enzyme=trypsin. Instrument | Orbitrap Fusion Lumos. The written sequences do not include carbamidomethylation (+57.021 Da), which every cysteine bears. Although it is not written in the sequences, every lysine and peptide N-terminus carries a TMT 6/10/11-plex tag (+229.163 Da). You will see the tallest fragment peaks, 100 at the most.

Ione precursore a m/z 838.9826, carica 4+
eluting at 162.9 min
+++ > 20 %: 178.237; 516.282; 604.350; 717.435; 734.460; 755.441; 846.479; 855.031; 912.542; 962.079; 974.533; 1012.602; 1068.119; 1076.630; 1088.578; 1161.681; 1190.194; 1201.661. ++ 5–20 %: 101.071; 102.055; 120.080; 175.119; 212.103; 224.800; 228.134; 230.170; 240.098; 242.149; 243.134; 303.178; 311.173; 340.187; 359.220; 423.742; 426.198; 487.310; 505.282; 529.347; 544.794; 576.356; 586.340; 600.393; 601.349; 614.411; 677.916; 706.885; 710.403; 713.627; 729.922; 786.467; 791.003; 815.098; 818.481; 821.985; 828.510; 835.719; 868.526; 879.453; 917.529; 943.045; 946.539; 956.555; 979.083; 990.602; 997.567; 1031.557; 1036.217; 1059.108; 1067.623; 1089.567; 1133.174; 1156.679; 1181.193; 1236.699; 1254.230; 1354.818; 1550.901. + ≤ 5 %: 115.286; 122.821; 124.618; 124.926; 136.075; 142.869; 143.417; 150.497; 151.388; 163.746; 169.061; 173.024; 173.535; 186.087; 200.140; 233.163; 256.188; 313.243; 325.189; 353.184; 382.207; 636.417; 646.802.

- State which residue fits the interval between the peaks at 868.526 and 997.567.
  Gap: 129.041 | Match: glutamate (E) | Residue mass: 129.043

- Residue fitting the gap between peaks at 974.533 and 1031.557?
  Measured gap 57.024 versus residue mass 57.021: a match to glycine (G).

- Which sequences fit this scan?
  STSVIEQGGIQTVDQLIKELPELLQR [99%]

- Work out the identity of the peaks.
  y1 175.119, y2 303.178, y4 529.347, y6 755.441, y7 868.526, y8 997.567, y9 1354.818, y9++ 677.916, y10++ 734.460, y11++ 791.003, y12++ 855.031, y13++ 912.542, y14++ 962.079, y15++ 1012.602, y16++ 1076.630, y17++ 1133.174, y18++ 1161.681, y19++ 1190.194, y20++ 1254.230, b3 505.282, b4 604.350, b5 717.435, b6 846.479, b7 974.533, b8 1031.557, b9 1088.578, b10 1201.661, y16-H2O++ 1067.623, y16-NH3++ 1068.119, y19-H2O++ 1181.193, b4-H2O 586.340, a4 576.356, a6 818.481, a7 946.539, int. QG 186.087, int. GGI 228.134, int. IQ 242.149, int. IE 243.134, int. ELP 340.187, int. KE 487.310, int. IKE 600.393, immonium Q 101.071, immonium E 102.055, whole tag 230.170

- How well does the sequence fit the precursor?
  theoretical_mz=838.9828; error=-0.2 ppm.